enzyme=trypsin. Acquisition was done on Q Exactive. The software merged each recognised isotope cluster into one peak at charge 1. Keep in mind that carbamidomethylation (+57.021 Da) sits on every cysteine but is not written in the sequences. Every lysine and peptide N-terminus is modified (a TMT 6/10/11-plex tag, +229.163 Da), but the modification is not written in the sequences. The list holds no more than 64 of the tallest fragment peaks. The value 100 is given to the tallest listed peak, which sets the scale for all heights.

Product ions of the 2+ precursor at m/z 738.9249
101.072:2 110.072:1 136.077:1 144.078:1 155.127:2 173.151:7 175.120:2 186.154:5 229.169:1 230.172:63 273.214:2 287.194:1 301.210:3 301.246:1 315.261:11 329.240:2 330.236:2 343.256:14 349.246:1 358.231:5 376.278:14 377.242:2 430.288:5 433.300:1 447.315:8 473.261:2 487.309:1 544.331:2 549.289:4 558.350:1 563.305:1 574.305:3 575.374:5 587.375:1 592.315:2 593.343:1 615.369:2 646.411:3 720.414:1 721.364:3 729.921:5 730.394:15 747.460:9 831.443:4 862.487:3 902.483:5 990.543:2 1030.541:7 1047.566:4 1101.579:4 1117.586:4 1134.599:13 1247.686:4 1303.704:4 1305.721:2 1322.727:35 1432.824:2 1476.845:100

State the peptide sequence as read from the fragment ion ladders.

The neutral mass is 1475.835 Da for the 2+ precursor at m/z 738.9249.

In the y series, reading runs from the C-terminus and begins at water plus a proton (19.018):
y1 376.278: +357.260 = K(+229.16)
y2 447.315: +71.037 = A
y3 575.374: +128.059 = Q
y4 646.411: +71.037 = A
y5 747.460: +101.049 = T
y6 862.487: +115.027 = D
y(n) 990.543: +128.056 = a gap that could be Q, or A + G
y(n) 1047.566: +57.023 = G
y(n) 1134.599: +87.033 = S
How far from the last y ion to MH+? 342.24 = L/I with the terminal +229.16

Stepping through the b ions from the N-terminus, beginning from a proton (1.007):
b1 343.256: +342.249 = L/I with the terminal +229.16
b2 430.288: +87.032 = S
b3 487.309: +57.021 = G
b4 544.331: +57.022 = G
b5 615.369: +71.038 = A
b6 730.394: +115.025 = D
b7 831.443: +101.049 = T
b8 902.483: +71.040 = A
b9 1030.541: +128.058 = Q
b10 1101.579: +71.038 = A
The gap from the last b ion to the whole peptide (MH+, less water) is 357.25, which corresponds to K(+229.16)

So the match is ISGGADTAQAK, and its mass works out to 1475.835 Da. The mass differences alone cannot distinguish L from I.

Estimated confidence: confident, 99%
Fragment matches: 101.072 = immonium Q | 230.172 = whole tag | 315.261 = a1 | 343.256 = b1 | 376.278 = y1 | 430.288 = b2 | 447.315 = y2 | 487.309 = b3 | 544.331 = b4 | 558.350 = y3-NH3 | 575.374 = y3 | 587.375 = a5 | 615.369 = b5 | 646.411 = y4 | 729.921 = parent-H2O 2+ | 730.394 = b6 | 747.460 = y5 | 831.443 = b7 | 862.487 = y6 | 902.483 = b8 | 990.543 = y8 | 1030.541 = b9 | 1047.566 = y9 | 1101.579 = b10 | 1134.599 = y10 | 1476.845 = parent